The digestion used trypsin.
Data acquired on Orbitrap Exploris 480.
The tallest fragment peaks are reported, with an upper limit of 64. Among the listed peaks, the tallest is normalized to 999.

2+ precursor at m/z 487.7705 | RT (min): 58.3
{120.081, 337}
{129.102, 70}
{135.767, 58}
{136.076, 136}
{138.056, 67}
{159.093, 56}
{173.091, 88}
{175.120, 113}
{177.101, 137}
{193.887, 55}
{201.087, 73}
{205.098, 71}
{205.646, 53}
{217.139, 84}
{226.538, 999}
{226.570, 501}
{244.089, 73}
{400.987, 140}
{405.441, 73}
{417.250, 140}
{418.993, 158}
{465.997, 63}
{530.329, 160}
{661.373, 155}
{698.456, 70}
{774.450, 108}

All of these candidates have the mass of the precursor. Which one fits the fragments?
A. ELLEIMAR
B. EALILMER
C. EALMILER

C
The matched b and y ions number 1 for A, 4 for B and 6 for C.

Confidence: 0.99
Identified fragments: 175.12 is y1; 417.25 is y3; 530.33 is y4; 661.37 is y5; 774.45 is y6; 201.09 is b2; 173.09 is a2